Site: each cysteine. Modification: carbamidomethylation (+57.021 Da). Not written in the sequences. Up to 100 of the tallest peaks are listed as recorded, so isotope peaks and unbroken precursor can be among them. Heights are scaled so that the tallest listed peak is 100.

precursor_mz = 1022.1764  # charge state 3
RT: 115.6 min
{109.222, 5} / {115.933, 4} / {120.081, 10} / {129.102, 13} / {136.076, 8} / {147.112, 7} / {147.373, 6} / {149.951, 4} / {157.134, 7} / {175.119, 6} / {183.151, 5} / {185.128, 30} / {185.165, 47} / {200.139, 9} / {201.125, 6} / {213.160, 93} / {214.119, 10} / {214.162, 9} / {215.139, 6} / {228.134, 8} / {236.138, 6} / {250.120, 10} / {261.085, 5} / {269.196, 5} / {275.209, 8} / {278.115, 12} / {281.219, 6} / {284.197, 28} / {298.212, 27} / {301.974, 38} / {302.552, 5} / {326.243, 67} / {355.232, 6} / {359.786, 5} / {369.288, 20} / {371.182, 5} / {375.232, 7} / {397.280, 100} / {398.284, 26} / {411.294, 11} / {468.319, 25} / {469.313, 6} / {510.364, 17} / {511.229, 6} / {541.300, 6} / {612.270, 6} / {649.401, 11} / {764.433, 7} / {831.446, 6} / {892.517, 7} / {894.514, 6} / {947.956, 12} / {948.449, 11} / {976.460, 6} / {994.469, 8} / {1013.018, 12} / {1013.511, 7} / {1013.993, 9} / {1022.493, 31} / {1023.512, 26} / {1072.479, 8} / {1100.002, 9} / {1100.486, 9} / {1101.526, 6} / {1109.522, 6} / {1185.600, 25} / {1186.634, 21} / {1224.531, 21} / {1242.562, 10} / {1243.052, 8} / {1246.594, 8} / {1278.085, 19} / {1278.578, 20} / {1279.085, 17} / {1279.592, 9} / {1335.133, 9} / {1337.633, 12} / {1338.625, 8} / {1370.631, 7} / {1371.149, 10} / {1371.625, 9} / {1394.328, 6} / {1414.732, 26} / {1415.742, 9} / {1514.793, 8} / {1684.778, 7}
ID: IVLAIADGLGSCPITM(+15.99)VLDDDDDNFLKK
How sure: very high
PTMs: oxidation on M16
Elemental formula: C133H218N32O46S2
Calculated mass: 3063.5144 Da
Precursor error: -2.3 ppm
Protein match: (thale cress) hypothetical protein (At2g44310, A0A178VQV6)
Residues: 101-128
Organism: Arabidopsis thaliana
Observed mass: 3063.507 Da
Residues the ladder does not order: I1-V2, D7-L9, G10-C12, P13-I14, T15-V17, N24-L26
Peaks accounted for:
- y1, 147.11
- y2, 275.21
- y5, 649.40
- y6, 764.43
- y8, 994.47
- y9, 1109.52
- y10, 1224.53
- y11, 1337.63
- y14, 1684.78
- y16^2, 947.96
- y19^2, 1100.00
- y22^2, 1242.56
- y23^2, 1278.09
- b2, 213.16
- b3, 326.24
- b4, 397.28
- b5, 510.36
- y1-H2O, 129.10
- y8-H2O, 976.46
- a2, 185.17
- a4, 369.29
- int(LA-CO), 157.13
- int(LA), 185.13
- int(IT), 215.14
- int(GLG), 228.13
- int(VLA), 284.20
- int(LAI), 298.21
- imm F, 120.08
- b2 iso1, 214.16
- b4 iso1, 398.28
- y16^2 iso1, 948.45
- y23^2 iso1, 1278.58
- y23^2 iso2, 1279.09
- y23^2 iso3, 1279.59
- y11 iso1, 1338.63

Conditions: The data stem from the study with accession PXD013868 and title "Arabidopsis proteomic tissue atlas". The analysed material came from Arabidopsis thaliana. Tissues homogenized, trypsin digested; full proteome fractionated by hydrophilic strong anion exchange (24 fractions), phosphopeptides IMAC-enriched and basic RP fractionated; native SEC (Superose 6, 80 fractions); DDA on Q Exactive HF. Recorded for this sample: strain: Columbia-0; genotype: wild type. Protease used: trypsin. Mass spectrometer: Q Exactive HF. Fragmentation method: HCD.